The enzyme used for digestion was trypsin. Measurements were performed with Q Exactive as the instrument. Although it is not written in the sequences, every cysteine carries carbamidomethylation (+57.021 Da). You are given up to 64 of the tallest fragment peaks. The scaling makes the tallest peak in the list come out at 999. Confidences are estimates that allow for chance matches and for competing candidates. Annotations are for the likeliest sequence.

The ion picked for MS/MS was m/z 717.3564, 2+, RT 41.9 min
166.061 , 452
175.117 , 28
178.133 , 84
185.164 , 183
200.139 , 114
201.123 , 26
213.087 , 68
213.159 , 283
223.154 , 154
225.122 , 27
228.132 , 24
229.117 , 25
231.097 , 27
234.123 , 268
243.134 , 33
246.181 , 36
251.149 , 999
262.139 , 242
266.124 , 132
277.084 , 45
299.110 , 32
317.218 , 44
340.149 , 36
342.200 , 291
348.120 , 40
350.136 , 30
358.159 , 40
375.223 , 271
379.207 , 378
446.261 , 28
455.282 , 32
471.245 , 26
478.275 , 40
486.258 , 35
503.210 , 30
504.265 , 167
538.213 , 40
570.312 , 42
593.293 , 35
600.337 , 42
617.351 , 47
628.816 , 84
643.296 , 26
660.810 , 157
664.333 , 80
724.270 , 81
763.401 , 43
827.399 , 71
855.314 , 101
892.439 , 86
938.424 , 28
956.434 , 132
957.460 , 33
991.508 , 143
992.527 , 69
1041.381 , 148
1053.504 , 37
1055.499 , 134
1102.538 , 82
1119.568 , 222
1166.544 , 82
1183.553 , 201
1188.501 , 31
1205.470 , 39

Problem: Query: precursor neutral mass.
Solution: 1432.698 Da, where the mass equals 2 times (m/z − 1.00728).

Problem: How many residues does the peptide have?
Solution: Residue count: 12.

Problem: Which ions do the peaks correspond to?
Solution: b2 251.15, b3 379.21, y10-CH4SO 1119.57, y10 1183.55, y11++ 660.81, a2 223.15, y9-CH4SO 991.51, y9 1055.50, y8 956.43, y8-CH4SO 892.44, y11-CH4SO++ 628.82, y10-NH3 1166.54, y6 664.33, y7 827.40, y3 317.22, y6-CH4SO 600.34, internal AM[Oxidation]E 348.12, b4 478.28, y2 246.18, y5 593.29, y8-H2O 938.42, y4 446.26

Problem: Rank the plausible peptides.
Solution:
1. IHQVEYAM[Oxidation]EAVK	99%

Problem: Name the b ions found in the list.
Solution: b2, b3 and b4.